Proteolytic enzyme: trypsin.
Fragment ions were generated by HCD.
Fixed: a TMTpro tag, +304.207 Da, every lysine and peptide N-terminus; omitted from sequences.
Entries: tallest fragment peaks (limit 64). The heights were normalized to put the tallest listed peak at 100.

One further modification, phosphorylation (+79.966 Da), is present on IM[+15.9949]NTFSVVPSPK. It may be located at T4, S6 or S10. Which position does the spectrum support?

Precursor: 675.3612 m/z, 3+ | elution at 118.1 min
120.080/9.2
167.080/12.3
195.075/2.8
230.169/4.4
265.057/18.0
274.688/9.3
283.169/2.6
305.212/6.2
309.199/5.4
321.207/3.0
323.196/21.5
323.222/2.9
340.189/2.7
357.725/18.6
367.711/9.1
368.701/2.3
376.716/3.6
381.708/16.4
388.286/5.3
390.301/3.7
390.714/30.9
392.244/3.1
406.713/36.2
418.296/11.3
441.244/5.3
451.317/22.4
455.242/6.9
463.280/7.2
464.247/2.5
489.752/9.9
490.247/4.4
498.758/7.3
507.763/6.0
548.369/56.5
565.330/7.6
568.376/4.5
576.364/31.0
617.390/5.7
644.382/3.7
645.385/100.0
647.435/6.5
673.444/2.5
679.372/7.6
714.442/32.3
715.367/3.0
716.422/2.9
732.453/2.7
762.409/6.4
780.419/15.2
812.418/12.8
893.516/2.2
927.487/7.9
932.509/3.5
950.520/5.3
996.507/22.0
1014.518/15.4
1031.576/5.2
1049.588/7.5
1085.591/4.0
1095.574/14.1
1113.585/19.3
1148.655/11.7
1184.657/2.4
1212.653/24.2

The modification is located at S10, i.e. IM[+15.9949]NTFSVVPS[+79.9663]PK. The fragment evidence, y4++ at 406.713, b7 at 1113.585 and b8 at 1212.653, agrees with S10 but not with S6. Compatible with y4++ at 406.713, b7 at 1113.585 and b8 at 1212.653: S10. Not compatible: T4.

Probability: 99%
Matched peaks: immonium F (120.080); int PS[+79.9663] (265.057); y2++ (274.688); cleaved tag (305.212); y3-H3PO4++ (309.199); y4-H3PO4++ (357.725); a1 (390.301); y4++ (406.713); b1 (418.296); y1 (451.317); y2 (548.369); b2 (565.330); y3-H3PO4 (617.390); b3 (679.372); y4-H3PO4 (714.442); y3 (715.367); b4-CH4SO (716.422); b4-H2O (762.409); b4 (780.419); y4 (812.418); b5 (927.487); b6-CH4SO (950.520); b6-H2O (996.507); b6 (1014.518); b7-CH4SO (1049.588); a7 (1085.591); b7-H2O (1095.574); b7 (1113.585); b8-CH4SO (1148.655); a8 (1184.657); b8 (1212.653)